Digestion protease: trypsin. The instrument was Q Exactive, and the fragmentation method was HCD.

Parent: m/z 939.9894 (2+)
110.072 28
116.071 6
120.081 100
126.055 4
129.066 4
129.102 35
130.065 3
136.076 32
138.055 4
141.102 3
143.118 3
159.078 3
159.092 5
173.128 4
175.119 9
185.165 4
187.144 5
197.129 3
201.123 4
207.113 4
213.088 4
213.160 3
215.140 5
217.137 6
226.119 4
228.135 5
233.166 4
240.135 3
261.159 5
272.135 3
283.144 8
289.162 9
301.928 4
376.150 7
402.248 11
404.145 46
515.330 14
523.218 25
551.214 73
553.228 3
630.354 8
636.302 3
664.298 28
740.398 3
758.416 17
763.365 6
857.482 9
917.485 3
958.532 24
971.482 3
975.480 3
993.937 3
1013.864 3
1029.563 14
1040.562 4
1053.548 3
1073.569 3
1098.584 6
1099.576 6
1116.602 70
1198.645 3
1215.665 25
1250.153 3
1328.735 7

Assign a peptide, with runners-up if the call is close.
[-17.0265]-QEYFLVSATVQDILNR - 99%

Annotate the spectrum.
120.081 -> imm(F); 136.076 -> imm(Y); 159.078 -> int. SA; 173.128 -> int. TV-CO; 175.119 -> y1; 185.165 -> int. LV-CO; 201.123 -> int. TV; 213.088 -> a2; 213.160 -> int. LV; 228.135 -> int. VQ; 233.166 -> int. FL-CO; 261.159 -> int. FL; 272.135 -> y2-NH3; 289.162 -> y2; 376.150 -> a3; 402.248 -> y3; 404.145 -> b3; 515.330 -> y4; 523.218 -> a4; 551.214 -> b4; 630.354 -> y5; 636.302 -> a5; 664.298 -> b5; 758.416 -> y6; 763.365 -> b6; 857.482 -> y7; 958.532 -> y8; 1029.563 -> y9; 1098.584 -> y10-H2O; 1099.576 -> y10-NH3; 1116.602 -> y10; 1198.645 -> y11-NH3; 1215.665 -> y11

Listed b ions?
b3, b4, b5 and b6.

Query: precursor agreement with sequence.
Compared with the calculated m/z (939.9834), the error amounts to +6.3 ppm.

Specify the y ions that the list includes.
y1, y2, y3, y4, y5, y6, y7, y8, y9, y10 and y11.